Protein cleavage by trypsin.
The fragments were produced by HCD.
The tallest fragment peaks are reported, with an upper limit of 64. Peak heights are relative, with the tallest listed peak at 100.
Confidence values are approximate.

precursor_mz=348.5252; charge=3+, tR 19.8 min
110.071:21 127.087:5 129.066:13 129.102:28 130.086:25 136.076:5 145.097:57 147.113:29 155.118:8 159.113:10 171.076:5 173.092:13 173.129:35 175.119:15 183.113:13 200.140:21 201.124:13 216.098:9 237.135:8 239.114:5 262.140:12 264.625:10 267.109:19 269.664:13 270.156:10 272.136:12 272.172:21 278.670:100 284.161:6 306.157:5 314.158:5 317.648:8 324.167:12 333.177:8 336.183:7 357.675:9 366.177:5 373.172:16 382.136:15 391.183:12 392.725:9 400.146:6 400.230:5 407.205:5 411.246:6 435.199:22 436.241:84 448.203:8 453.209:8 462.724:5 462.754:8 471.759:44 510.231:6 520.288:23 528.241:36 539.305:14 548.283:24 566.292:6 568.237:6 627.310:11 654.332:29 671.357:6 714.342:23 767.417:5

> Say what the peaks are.
a2 at 145.097, b2 at 173.092, int SL-CO at 173.129, y1 at 175.119, int SL-H2O at 183.113, int SL at 201.124, y4-NH3²⁺ at 270.156, y2 at 272.172, y4²⁺ at 278.670, y5²⁺ at 336.183, y6²⁺ at 392.725, y3-NH3 at 411.246, y7²⁺ at 436.241, y8-H2O²⁺ at 462.754, y8²⁺ at 471.759, y4-NH3 at 539.305, y5-NH3 at 654.332, y5 at 671.357, y6-NH3 at 767.417

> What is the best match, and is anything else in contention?
TASLN[+0.9840]QRPR
Chance of being right: 98%

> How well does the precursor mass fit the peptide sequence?
The m/z calculates to 348.5246, so the error is +1.7 ppm.

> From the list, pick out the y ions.
y1, y2, y4, y5, y6, y7 and y8.

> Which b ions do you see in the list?
b2.

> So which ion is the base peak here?
At m/z 278.670 the ion is y4²⁺, which denotes the last 4 residues (QRPR), charge 2+.